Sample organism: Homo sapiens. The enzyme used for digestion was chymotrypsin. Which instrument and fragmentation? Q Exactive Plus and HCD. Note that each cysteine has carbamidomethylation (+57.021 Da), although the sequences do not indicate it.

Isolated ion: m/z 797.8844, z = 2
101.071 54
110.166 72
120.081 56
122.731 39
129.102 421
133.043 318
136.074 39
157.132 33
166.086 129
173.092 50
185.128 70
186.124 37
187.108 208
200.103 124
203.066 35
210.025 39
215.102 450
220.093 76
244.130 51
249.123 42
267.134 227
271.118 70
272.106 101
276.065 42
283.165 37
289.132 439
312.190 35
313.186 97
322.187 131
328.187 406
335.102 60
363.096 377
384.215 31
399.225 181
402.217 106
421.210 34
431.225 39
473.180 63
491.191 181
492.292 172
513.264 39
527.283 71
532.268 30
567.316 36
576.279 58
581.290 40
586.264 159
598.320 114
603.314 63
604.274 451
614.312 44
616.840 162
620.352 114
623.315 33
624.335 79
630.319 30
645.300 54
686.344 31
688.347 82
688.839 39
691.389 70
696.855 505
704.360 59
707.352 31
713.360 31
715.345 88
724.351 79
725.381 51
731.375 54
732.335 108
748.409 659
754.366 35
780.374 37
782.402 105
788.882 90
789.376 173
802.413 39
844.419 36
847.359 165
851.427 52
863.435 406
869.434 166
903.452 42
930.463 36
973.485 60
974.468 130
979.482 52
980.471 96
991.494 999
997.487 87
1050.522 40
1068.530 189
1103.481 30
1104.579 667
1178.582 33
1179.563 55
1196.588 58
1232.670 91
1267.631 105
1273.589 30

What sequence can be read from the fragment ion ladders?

With m/z 797.8844 and charge 2+, the precursor has a neutral mass of 1593.754 Da.

The y series goes from the C-terminus, and its starting value is water plus a proton (19.018):
y1 166.086: +147.068 = F
y2 322.187: +156.101 = R
y4 492.292: +170.105 = a gap that could be A + V, or G + L/I
y5 620.352: +128.060 = Q
y6 691.389: +71.037 = A
y7 748.409: +57.020 = G
y8 863.435: +115.026 = possibly D
y9 991.494: +128.059 = Q
y10 1104.579: +113.085 = L/I
y11 1232.670: +128.091 = K
Delta (MH+ - last y): 362.09 = a stretch of undetermined residues

b-ion series, N-terminus onward, starting at 1.007 (a proton):
b2 203.066: +202.059 = a gap that could be A + M, or D + S
b3 363.096: +160.030 = C(+57.02)
b4 491.191: +128.095 = K
b5 604.274: +113.083 = L/I
b6 732.335: +128.061 = Q
b7 847.359: +115.024 = possibly D
b ion 1103.481: +256.122 = possibly Q + Q
b ion 1273.589: +170.108 = a gap that could be A + V, or G + L/I
From the final b ion to the full peptide (MH+, water subtracted): 303.16 = a gap that could be F + R

Putting the steps together: [202.059 Da]CKLQ[115.024 Da]GAQ[170.108 Da]RF. This is not a full sequence. L = Leu or Ile.

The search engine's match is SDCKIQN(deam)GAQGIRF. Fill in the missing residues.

SD weighs 202.059, for the gap of 202.059.
N(deam) weighs 115.027, for the gap of 115.024.
GI weighs 170.106, for the gap of 170.108.
Total: 1593.757 Da calculated, 1593.754 Da from the precursor.

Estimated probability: 0.99
Annotation:
101.071	Imm-Q
120.081	Imm-F
133.043	Imm-C(cam)
166.086	y(1)
200.103	internal-AQ
203.066	b(2)
276.065	internal-DC
289.132	internal-CK
322.187	y(2)
335.102	a(3)
363.096	b(3)
402.217	internal-CKI
473.180	b(4)-H2O
491.191	b(4)
492.292	y(4)
576.279	a(5)
586.264	b(5)-H2O
604.274	b(5)
616.840	y(11)++
620.352	y(5)
688.347	y(12)-NH3++
691.389	y(6)
696.855	y(12)++
715.345	b(13)++
732.335	b(6)
748.409	y(7)
754.366	y(13)++
788.882	parent-H2O++
789.376	parent-NH3++
847.359	b(7)
863.435	y(8)
974.468	y(9)-NH3
991.494	y(9)
1103.481	b(10)
1104.579	y(10)
1232.670	y(11)
1273.589	b(12)